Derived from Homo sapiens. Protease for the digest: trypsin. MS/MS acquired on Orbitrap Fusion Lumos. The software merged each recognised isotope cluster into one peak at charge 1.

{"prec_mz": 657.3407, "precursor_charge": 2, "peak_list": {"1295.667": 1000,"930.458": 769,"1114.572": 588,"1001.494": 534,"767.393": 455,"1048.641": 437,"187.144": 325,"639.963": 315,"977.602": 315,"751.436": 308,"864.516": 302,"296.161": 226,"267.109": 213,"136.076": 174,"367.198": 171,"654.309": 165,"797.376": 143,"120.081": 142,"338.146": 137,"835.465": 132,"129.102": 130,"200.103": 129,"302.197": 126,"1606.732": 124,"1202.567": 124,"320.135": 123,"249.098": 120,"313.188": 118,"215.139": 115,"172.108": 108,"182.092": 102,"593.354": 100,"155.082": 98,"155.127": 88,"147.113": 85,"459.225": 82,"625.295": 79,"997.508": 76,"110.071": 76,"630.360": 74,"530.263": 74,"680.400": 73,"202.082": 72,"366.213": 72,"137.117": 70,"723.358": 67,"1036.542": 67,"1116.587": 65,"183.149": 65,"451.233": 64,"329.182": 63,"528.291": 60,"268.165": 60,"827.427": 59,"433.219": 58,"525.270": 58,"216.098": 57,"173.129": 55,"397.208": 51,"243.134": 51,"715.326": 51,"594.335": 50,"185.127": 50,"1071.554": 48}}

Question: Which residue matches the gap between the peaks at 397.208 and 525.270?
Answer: It works out to 128.062, which fits glutamine (Q) (residue mass 128.059).

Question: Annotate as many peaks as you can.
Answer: 147.113 y1 +K; 397.208 y3 +SY; 525.270 y4 +Q; 654.309 y5 +E; 767.393 y6 +L; 930.458 y7 +Y; 1001.494 y8 +A; 1114.572 y9 +L; 200.103 b2 +QA; 313.188 b3 +L; 129.102 y1-H2O; 182.092 b2-H2O; 296.161 b3-NH3; 366.213 b4-H2O; 367.198 b4-NH3; 530.263 b5-NH3; 172.108 a2; 136.076 imm. Y

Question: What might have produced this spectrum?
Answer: QALAYLEQSYK
How sure: 0.99

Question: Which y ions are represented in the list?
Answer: y1, y3, y4, y5, y6, y7, y8 and y9.

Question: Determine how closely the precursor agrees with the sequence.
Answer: The deviation from the calculated m/z of 657.3404 is +0.4 ppm.

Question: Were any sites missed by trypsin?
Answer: Count: 0.

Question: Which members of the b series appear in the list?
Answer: b2 and b3.